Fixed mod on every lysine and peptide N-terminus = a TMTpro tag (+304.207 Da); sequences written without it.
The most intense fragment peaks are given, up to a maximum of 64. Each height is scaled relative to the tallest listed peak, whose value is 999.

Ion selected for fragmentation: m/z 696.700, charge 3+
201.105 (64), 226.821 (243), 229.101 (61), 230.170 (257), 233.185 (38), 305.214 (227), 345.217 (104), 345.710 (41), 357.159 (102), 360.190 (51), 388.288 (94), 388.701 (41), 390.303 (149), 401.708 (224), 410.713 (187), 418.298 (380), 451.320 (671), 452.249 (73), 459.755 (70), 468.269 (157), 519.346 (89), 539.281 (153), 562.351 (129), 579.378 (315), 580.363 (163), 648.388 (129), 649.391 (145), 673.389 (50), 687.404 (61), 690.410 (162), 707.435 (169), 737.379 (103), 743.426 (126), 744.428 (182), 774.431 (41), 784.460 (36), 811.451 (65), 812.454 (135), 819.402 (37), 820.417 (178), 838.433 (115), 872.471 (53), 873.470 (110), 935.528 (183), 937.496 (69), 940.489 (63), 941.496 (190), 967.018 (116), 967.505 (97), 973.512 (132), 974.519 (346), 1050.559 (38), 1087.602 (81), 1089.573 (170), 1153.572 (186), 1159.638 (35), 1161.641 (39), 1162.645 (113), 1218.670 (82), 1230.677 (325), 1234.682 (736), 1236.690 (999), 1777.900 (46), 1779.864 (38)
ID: M[Oxidation]SPTTVTDPMQQK (confidence 99%)
Calculated monoisotopic mass: 2087.0888 Da; Bond coverage: 10 of 12; Measured neutral mass: 2087.078 Da
Ion assignments:
451.320: y1
579.378: y2
707.435: y3
935.528: y5
468.269: y5²⁺
1050.559: y6
452.249: b1
539.281: b2
737.379: b4
838.433: b5
937.496: b6
1153.572: b8
562.351: y2-NH3
690.410: y3-NH3
345.710: y3-NH3²⁺
459.755: y5-NH3²⁺
774.431: b5-CH4SO
820.417: b5-H2O
1089.573: b8-CH4SO
357.159: int. PMQ
305.214: tag ion

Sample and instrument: Proteins were digested with trypsin. The experiment used Orbitrap Fusion Lumos as its mass spectrometer.